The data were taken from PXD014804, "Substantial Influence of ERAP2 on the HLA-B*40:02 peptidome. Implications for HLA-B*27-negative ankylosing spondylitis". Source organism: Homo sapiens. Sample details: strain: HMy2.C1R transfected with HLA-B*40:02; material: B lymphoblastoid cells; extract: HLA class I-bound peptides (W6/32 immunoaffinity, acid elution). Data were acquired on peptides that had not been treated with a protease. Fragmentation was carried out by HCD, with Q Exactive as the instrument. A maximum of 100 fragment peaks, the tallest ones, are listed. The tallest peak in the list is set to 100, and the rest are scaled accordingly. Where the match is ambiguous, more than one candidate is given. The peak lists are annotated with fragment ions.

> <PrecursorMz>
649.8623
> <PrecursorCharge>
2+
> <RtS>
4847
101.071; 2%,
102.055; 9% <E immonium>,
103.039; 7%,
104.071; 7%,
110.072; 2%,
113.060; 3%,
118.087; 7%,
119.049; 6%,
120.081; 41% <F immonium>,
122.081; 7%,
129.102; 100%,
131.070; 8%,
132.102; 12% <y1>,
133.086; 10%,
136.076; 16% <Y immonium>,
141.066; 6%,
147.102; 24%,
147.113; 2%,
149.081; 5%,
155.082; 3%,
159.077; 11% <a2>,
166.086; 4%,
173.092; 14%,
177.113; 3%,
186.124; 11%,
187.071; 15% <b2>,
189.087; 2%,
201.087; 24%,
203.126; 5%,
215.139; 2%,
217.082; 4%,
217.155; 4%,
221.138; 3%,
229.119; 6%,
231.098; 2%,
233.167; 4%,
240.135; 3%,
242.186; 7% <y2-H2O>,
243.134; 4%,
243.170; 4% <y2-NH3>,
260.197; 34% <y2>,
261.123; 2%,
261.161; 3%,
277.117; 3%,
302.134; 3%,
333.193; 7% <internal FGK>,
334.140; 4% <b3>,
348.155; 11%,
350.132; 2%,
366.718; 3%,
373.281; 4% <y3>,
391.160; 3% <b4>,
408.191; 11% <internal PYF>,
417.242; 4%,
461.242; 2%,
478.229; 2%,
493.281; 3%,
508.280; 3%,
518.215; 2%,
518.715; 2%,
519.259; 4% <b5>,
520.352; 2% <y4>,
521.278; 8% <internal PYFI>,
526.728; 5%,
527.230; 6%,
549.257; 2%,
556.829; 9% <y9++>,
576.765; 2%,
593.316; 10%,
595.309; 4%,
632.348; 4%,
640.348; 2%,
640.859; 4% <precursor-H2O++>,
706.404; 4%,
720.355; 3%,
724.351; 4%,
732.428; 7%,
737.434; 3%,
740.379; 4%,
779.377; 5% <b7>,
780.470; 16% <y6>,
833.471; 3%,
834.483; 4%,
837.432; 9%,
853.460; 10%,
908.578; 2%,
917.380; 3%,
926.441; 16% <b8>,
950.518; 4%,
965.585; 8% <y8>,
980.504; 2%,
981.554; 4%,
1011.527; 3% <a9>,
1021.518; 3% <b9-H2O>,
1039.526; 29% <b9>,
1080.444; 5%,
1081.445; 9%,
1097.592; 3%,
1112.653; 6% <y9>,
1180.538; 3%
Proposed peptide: GEFGKPYFIKL
Probability correct: 0.99
Lower-ranked matches: none in contention
Calculated mass: 1297.7071 Da
Mass error: +2.3 ppm
Bond coverage: 8 of 10
From protein: Uracil-DNA glycosylase (UNG, P13051)
Residues: 104-114
Precursor neutral mass: 1297.710 Da
Order not fixed by the main ion series: G1-E2, P6-Y7